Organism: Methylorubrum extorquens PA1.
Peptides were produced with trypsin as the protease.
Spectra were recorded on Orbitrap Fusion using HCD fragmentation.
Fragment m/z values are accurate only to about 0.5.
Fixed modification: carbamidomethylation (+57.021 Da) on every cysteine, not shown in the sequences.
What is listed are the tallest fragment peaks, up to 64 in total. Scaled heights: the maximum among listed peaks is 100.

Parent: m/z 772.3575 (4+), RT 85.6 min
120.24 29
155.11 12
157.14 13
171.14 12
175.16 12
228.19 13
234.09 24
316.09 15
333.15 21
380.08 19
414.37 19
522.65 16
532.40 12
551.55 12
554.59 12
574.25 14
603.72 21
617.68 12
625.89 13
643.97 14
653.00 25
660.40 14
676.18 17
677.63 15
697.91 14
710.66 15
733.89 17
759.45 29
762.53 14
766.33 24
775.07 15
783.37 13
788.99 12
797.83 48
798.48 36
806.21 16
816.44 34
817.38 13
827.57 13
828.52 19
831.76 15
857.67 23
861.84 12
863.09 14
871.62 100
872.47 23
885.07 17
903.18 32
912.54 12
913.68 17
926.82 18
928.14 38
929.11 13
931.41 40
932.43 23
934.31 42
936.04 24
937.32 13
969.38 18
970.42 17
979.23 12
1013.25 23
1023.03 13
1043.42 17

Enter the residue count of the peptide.
28 amino acid residues.

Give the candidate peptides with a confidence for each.
1. SPGHGDELRDWTDQFITSLDGPETAGER (confident)

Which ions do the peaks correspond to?
871.62,b(15) 2+
797.83,b(14) 2+
931.41,y(9)
928.14,b(16) 2+
816.44,y(8)
759.45,y(7)
120.24,imm(F)
932.43,y(9) isotope
733.89,b(13) 2+
625.89,b(11) 2+
157.14,a(2) or y(1)-H2O
817.38,y(8) isotope
175.16,y(1)
788.99,b(14)-H2O 2+

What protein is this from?
exopolyphosphatase (ppx, A0AAX3WMN5), residues 344 to 371; number of other genes with the same peptide: 1.

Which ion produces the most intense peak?
Identity of m/z 871.62: b(15) 2+ - the first 15 residues (SPGHGDELRDWTDQF), charge 2+.